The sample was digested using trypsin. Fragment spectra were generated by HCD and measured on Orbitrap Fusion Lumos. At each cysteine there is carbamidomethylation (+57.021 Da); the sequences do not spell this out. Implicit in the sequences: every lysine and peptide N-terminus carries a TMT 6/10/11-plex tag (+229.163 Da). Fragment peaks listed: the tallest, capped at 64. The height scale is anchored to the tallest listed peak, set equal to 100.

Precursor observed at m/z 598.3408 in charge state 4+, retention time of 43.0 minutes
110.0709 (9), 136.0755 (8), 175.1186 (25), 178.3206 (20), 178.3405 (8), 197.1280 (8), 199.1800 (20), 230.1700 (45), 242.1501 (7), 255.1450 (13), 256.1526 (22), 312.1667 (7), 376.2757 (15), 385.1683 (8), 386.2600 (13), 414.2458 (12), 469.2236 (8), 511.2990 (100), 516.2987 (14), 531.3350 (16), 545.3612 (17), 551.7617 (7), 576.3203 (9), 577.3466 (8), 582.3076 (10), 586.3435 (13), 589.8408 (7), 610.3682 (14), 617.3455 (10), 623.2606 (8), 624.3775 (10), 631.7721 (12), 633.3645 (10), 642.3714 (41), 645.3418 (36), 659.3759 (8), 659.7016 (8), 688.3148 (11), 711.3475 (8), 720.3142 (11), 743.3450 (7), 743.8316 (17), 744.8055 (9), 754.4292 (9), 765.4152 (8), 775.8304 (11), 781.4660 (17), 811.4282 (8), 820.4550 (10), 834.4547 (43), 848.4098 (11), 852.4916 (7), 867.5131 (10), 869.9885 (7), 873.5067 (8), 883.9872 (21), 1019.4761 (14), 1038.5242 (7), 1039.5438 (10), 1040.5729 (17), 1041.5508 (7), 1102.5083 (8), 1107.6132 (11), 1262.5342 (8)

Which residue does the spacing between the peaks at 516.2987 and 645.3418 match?
A difference of 129.0431 is observed; it matches glutamate (E), residue mass 129.0426.

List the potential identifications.
ASQEPSPKPGTEVIPAAPR - almost certain

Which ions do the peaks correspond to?
mz,ion
175.12,y1
414.25,y4
511.30,y5
256.15,y5++
624.38,y6
852.49,y8
1107.61,y11
781.47,y13++
873.51,y15++
516.30,b3
645.34,b4
642.37,b8++
834.45,b12++
883.99,b13++
255.15,y2-NH3
633.36,b8-H2O++
617.35,a4
385.17,int. PGTE
230.17,tag ion
Further peaks fit a co-eluting peptide: NLEPALPGR/2 at m/z 598.35, with b3 586.34, y6 610.37, b5 754.43, b6 867.51